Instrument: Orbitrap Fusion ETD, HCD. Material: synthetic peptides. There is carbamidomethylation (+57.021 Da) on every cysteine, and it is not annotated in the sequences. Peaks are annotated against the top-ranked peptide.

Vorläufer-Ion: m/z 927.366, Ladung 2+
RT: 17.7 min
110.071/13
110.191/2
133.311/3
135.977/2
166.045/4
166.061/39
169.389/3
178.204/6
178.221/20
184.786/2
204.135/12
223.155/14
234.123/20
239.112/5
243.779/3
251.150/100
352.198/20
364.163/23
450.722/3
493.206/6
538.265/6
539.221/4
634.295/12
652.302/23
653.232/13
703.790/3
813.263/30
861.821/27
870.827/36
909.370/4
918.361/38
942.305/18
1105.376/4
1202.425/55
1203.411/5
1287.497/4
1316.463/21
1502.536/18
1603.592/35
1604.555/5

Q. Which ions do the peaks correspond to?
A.
y2 +GK: 204.135
y3 +C: 364.163
y4 +E: 493.206
y5 +C: 653.232
y6 +C: 813.263
y7 +E: 942.305
y8 +Y: 1105.376
y9 +P: 1202.425
y10 +N: 1316.463
y12 +GE: 1502.536
y13 +T: 1603.592
y14 2+ +H: 870.827
b2 +IH: 251.150
b3 +T: 352.198
b5 +GE: 538.265
b6 +N: 652.302
y14-H2O 2+: 861.821
b6-H2O: 634.295
a2: 223.155
parent-H2O 2+: 918.361
int HT: 239.112
immonium H: 110.071
y9 isotope: 1203.411

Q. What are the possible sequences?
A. IHTGENPYECCECGK (confidence 0.99)

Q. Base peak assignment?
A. The m/z 251.150 peak is b2, meaning the first 2 residues (IH), charge 1+.

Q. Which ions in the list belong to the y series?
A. y2, y3, y4, y5, y6, y7, y8, y9, y10, y12, y13 and y14.